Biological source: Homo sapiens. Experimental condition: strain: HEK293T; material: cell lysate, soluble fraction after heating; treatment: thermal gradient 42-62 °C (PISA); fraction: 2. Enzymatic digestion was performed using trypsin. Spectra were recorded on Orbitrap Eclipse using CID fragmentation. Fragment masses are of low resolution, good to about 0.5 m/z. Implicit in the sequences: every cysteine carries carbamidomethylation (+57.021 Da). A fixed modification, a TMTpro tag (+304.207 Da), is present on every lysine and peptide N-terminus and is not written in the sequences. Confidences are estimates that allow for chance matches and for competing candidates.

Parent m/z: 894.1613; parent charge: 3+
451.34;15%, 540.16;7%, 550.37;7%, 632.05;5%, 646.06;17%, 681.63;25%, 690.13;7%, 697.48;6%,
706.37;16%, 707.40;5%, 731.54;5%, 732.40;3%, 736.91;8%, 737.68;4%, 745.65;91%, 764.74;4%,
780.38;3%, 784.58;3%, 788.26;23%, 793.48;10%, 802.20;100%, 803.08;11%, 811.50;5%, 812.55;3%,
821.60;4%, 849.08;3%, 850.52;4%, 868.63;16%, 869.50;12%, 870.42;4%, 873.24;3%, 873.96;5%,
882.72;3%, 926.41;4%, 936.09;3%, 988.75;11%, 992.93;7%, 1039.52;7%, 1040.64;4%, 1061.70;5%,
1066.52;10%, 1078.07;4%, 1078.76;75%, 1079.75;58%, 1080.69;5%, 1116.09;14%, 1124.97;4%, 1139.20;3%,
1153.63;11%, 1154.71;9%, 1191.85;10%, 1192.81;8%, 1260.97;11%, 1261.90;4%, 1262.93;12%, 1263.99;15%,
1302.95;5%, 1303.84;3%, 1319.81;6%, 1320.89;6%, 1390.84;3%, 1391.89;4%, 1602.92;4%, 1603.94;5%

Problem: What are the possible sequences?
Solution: QASDYGINHAQLPLGNFVK - high

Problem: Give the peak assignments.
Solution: 802.20 -> b(12)++; 745.65 -> b(11)++; 1078.76 -> y(7); 1079.75 -> y(7) M+1; 681.63 -> b(10)++; 646.06 -> b(9)++; 706.37 -> b(4); 868.63 -> y(5); 451.34 -> y(1); 1153.63 -> b(8); 1066.52 -> b(17)++; 1191.85 -> y(8); 1154.71 -> b(8) M+1; 1192.81 -> y(8) M+1; 550.37 -> y(2); 1039.52 -> b(7); 1319.81 -> y(9); 697.48 -> y(3); 1061.70 -> y(7)-NH3; 707.40 -> b(4) M+1; 1603.94 -> b(12) M+1; 811.50 -> y(4); 1040.64 -> b(7) M+1; 764.74 -> y(11)++; 1602.92 -> b(12); 821.60 -> y(12)++; 1391.89 -> y(10) M+1; 1390.84 -> y(10)